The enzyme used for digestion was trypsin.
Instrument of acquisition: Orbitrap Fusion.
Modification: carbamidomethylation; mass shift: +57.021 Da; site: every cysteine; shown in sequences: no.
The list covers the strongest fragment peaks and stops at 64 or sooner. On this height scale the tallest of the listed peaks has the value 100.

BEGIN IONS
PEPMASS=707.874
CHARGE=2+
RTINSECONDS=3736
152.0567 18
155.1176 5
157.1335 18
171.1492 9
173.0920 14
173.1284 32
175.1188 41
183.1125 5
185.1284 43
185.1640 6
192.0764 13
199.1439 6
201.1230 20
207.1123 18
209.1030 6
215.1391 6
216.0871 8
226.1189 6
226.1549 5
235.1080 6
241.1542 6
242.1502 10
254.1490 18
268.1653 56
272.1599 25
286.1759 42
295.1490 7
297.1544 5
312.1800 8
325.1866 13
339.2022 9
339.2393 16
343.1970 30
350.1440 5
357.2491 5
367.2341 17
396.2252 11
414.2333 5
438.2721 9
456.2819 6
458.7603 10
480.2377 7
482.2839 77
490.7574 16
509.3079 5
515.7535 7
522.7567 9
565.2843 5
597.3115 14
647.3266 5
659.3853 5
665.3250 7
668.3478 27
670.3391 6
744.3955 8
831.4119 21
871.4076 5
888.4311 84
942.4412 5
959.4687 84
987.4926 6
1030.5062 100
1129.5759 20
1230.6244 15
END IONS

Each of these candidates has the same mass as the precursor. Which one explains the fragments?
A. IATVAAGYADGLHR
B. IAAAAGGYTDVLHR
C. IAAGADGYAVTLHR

Answer: A
b and y ion matches: 16 for A, 4 for B and 5 for C.

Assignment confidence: firm
Identified fragments: 157.1335: a2, 173.0920: int(AT), 173.1284: int(TV-CO), 175.1188: y1, 183.1125: int(TV-H2O), 185.1284: b2, 201.1230: int(TV), 207.1123: int(YA-CO), 235.1080: int(YA), 242.1502: int(VAA), 254.1490: int(ATV-H2O), 268.1653: b3-H2O, 272.1599: int(ATV), 286.1759: b3, 295.1490: y2-NH3, 312.1800: y2, 343.1970: int(ATVA), 367.2341: b4-H2O, 438.2721: b5-H2O, 456.2819: b5, 480.2377: y9^2+, 482.2839: y4, 509.3079: b6-H2O, 515.7535: y10^2+, 597.3115: y5, 668.3478: y6, 831.4119: y7, 871.4076: y8-NH3, 888.4311: y8, 942.4412: y9-NH3, 959.4687: y9, 1030.5062: y10, 1129.5759: y11, 1230.6244: y12